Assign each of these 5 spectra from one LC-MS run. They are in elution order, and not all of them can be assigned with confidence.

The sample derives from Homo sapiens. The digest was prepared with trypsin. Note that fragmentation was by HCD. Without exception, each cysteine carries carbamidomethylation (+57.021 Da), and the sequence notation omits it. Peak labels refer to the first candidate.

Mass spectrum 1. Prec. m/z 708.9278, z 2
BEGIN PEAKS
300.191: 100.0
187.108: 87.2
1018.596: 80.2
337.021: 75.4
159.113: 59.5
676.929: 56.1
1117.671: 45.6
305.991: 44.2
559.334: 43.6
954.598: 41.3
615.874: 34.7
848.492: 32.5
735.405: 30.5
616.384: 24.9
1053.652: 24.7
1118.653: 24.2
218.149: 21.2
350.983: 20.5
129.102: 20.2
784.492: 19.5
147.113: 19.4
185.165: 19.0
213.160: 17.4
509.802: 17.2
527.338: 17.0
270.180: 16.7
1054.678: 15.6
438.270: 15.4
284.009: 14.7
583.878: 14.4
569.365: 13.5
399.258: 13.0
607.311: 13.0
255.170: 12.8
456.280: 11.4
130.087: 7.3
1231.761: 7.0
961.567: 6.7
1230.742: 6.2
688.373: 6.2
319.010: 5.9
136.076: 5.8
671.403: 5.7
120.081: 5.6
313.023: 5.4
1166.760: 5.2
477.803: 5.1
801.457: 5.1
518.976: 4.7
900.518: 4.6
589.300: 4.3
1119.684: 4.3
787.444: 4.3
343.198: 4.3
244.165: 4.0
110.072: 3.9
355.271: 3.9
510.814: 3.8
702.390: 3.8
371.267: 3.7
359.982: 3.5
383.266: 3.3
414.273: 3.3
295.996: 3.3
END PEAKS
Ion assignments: 147.113 (y1+ +K), 218.149 (y2+ +A), 607.311 (y5+ +EM(+15.99)I), 735.405 (y6+ +K), 848.492 (y7+ +I), 961.567 (y8+ +L), 1018.596 (y9+ +G), 509.802 (y9++), 1117.671 (y10+ +V), 559.334 (y10++), 1230.742 (y11+ +I), 615.874 (y11++), 187.108 (b2+ +SV), 300.191 (b3+ +I), 399.258 (b4+ +V), 456.280 (b5+ +G), 569.365 (b6+ +L), 129.102 (y1-H2O+), 130.087 (y1-NH3+), 414.273 (y4-CH4SO+), 589.300 (y5-H2O+), 671.403 (y6-CH4SO+), 784.492 (y7-CH4SO+), 954.598 (y9-CH4SO+), 477.803 (y9-CH4SO++), 527.338 (y10-CH4SO++), 583.878 (y11-CH4SO++), 438.270 (b5-H2O+), 159.113 (a2+), 371.267 (a4+), 676.929 (parent-CH4SO++), 185.165 (internal VI-CO), 213.160 (internal VI), 270.180 (internal IVG), 355.271 (internal LIK), 383.266 (internal IVGL)
Sequence: SVIVGLIKEM(+15.99)IAK, 99%
Modified residues: oxidation on M10 | Calculated mass: 1415.8422 Da | Error: -0.8 ppm | Protein match: Ubiquitin-conjugating enzyme E2 variant 3 (UEVLD, Q8IX04) | Protein positions: 122-134 | Order taken from the database: S1-V2, E9-I11

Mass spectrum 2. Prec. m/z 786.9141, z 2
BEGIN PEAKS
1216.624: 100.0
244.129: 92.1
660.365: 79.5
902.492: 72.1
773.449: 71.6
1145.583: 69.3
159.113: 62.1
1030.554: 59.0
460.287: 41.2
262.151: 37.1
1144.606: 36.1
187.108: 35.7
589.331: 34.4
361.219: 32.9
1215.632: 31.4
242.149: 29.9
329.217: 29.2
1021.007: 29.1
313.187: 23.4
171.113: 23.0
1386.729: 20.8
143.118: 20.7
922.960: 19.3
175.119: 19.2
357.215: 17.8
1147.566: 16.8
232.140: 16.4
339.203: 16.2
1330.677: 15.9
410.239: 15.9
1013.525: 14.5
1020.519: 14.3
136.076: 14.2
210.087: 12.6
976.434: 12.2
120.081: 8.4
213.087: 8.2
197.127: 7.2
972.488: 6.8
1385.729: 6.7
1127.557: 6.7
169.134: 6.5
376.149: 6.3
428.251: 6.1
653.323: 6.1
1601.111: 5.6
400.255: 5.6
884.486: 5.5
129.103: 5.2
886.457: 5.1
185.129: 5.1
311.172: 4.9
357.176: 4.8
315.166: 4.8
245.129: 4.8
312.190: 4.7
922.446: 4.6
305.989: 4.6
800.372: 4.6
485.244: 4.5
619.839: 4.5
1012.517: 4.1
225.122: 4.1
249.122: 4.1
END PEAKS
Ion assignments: 175.119 (y1+ +R), 262.151 (y2+ +S), 361.219 (y3+ +V), 460.287 (y4+ +V), 589.331 (y5+ +E), 660.365 (y6+ +A), 773.449 (y7+ +L), 902.492 (y8+ +E), 1030.554 (y9+ +Q), 1145.583 (y10+ +N(+0.98)), 1216.624 (y11+ +A), 1386.729 (y13+ +GL), 187.108 (b2+ +SV), 244.129 (b3+ +G), 357.215 (b4+ +L), 428.251 (b5+ +A), 800.372 (b8+ +N(+0.98)QE), 245.129 (y2-NH3+), 884.486 (y8-H2O+), 1013.525 (y9-NH3+), 1127.557 (y10-H2O+), 339.203 (b4-H2O+), 410.239 (b5-H2O+), 653.323 (b7-H2O+), 159.113 (a2+), 329.217 (a4+), 400.255 (a5+), 143.118 (internal GL-CO), 171.113 (internal GL), 185.129 (internal LA), 242.149 (internal GLA), 357.176 (internal GLAN(+0.98))
Sequence: SVGLAN(+0.98)QELAEVVSR, 99%
Modified residues: deamidation on N6 | Calculated mass: 1571.8155 Da | Error: -1.2 ppm | Protein match: Arginase-2, mitochondrial (ARG2, P78540) | Protein positions: 91-105 | Order taken from the database: S1-V2

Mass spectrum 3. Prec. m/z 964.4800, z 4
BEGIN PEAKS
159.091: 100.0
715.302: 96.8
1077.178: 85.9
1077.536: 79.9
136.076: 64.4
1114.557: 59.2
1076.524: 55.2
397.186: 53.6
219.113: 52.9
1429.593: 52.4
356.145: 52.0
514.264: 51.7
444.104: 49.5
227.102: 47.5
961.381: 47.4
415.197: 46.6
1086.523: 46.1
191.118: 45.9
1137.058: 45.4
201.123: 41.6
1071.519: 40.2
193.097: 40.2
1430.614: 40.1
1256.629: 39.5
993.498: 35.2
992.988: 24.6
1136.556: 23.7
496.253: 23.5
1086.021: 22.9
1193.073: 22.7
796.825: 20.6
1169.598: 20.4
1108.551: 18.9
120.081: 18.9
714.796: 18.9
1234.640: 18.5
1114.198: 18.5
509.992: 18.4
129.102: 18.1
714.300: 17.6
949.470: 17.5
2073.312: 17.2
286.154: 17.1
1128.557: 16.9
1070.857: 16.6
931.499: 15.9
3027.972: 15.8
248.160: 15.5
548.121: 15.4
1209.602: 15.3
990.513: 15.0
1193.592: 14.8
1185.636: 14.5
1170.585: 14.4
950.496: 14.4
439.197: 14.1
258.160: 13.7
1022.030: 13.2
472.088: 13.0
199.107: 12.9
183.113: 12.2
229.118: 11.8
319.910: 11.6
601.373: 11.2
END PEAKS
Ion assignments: 931.499 (y8+), 1169.598 (y10+ +HT), 1256.629 (y11+ +S), 949.470 (y17++), 992.988 (y18++ +S), 1086.021 (y19++ +W), 1136.556 (y20++ +T), 1193.073 (y21++ +L), 1076.524 (y29+++), 1114.198 (y30+++ +I), 229.118 (b2+ +EV), 415.197 (b3+ +W), 514.264 (b4+ +V), 1071.519 (b19++), 397.186 (b3-H2O+), 496.253 (b4-H2O+), 201.123 (a2+), 159.091 (Imm-W), 993.498 (y18++ isotope), 1086.523 (y19++ isotope), 1137.058 (y20++ isotope)
Sequence: EVWVIGEQGEDKVLTWSGQEEVVSHTSQVQLSNR at M+1, 85%
Modified residues: none | Calculated mass: 3852.8919 Da | Protein match: Ubiquitin-conjugating enzyme E2 variant 3 (UEVLD, Q8IX04) | Protein positions: 342-375 | Order taken from the database: E1-V2, G6-V13, G18-Q19, E20-V23, H25-T26, S27-R34

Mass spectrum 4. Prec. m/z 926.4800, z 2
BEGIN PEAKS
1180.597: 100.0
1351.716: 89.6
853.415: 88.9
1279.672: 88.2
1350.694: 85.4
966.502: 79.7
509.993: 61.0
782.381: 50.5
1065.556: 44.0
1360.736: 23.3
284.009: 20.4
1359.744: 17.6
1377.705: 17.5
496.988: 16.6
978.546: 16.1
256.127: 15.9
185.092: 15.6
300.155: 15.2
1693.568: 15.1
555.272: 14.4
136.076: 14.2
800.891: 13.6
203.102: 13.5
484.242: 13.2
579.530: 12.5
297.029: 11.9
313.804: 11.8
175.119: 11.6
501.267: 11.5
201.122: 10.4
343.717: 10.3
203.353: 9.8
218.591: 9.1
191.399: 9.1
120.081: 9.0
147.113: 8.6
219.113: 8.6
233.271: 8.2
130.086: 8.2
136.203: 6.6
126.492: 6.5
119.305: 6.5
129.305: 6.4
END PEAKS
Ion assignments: 175.119 (y1+ +R), 782.381 (y7+), 853.415 (y8+ +A), 966.502 (y9+ +I), 1065.556 (y10+ +V), 1180.597 (y11+ +D), 1279.672 (y12+ +V), 1350.694 (y13+ +A), 203.102 (b2+ +TT), 501.267 (b5+ +ANL), 185.092 (b2-H2O+), 256.127 (b3-H2O+), 484.242 (b5-NH3+), 555.272 (b6-NH3+), 120.081 (Imm-F)
Sequence: TTANLAVDVIASSFGQTR at M+1, 50%; alternatively TTAN(+0.98)LAVDVIASSFGQTR, 40%
Either deamidation, or the instrument picked a heavier isotope.
Protein match: Arginase-2, mitochondrial (ARG2, P78540) | Protein positions: 310-327

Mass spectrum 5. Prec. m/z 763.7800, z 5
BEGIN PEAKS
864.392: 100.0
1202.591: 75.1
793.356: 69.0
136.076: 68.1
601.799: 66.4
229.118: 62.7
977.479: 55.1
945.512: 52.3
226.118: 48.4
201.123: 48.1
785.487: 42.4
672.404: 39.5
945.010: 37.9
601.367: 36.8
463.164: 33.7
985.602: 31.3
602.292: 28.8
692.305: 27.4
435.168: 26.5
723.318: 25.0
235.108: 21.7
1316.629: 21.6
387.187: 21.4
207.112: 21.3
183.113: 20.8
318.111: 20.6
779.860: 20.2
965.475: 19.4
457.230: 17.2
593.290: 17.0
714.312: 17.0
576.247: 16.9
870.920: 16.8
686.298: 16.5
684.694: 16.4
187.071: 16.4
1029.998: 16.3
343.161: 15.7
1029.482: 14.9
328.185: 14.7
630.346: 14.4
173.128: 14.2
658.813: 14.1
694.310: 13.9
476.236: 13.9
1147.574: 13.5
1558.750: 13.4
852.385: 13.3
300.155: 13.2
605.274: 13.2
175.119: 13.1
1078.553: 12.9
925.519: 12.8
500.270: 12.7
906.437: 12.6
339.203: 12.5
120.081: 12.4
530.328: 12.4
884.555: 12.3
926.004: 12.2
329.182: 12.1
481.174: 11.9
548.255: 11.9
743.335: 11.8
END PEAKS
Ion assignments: 476.236 (y4+), 605.274 (y5+ +E), 692.305 (y6+ +S), 793.356 (y7+ +T), 864.392 (y8+ +A), 977.479 (y9+ +L), 1202.591 (y11+ +PQ), 601.799 (y11++), 1316.629 (y12+ +N), 658.813 (y12++), 187.071 (b2+ +EG), 318.111 (b3+ +M), 481.174 (b4+ +Y), 723.318 (b13++), 779.860 (b14++ +L), 1029.482 (b19++), 201.123 (y2-NH3+), 329.182 (y3-H2O+), 593.290 (y11-NH3++), 463.164 (b4-H2O+), 576.247 (b5-H2O+), 686.298 (b12-NH3++), 714.312 (b13-H2O++), 870.920 (b16-H2O++), 906.437 (b17-H2O++), 226.118 (internal PQ), 229.118 (internal LD), 300.155 (internal ALD), 328.185 (internal DLV), 339.203 (internal PQL), 343.161 (internal EVN), 387.187 (internal SALD), 457.230 (internal DLVE), 136.076 (Imm-Y)
Sequence: EGMYIAEEIHNTGLLSALDLVEVNPQLATSEEEAK at M+1, 90%
Modified residues: none | Calculated mass: 3812.8666 Da | Protein match: Arginase-2, mitochondrial (ARG2, P78540) | Protein positions: 275-309 | Order taken from the database: E1-G2, I5-G13, L15-D19, L20-V23, P25-Q26, E32-K35